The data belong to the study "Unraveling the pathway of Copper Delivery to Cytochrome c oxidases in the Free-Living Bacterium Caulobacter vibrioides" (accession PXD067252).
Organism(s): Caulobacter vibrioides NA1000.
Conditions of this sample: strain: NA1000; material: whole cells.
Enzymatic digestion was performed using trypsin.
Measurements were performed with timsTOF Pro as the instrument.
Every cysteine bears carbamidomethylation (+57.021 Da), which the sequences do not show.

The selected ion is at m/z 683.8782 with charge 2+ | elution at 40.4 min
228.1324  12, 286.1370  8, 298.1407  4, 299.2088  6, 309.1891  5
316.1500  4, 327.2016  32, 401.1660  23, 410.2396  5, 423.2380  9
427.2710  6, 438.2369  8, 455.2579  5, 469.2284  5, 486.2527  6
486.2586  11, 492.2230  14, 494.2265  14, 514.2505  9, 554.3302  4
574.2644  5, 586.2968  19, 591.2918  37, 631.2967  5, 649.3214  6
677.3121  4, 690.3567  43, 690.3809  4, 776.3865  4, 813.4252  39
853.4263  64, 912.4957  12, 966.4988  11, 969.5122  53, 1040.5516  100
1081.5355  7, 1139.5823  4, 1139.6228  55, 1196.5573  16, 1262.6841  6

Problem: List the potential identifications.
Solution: NLVAGVNLYTFR (prob. 0.99)

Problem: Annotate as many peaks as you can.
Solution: 228.13 is b2, 299.21 is a3, 309.19 is b3-H2O, 327.20 is b3, 423.24 is y3, 438.24 is b5-NH3, 455.26 is b5, 554.33 is b6, 586.30 is y4, 813.43 is y6, 912.50 is y7, 969.51 is y8, 1040.55 is y9, 1139.62 is y10
Apparently also in the isolation window: GLDDIYVVMGER/2 at m/z 683.84, with 286.14 is b3, 401.17 is b4, 492.22 is y4, 514.25 is b5, 591.29 is y5, 677.31 is b6, 690.36 is y6, 776.39 is b7, 853.43 is y7, 1081.54 is y9, 1196.56 is y10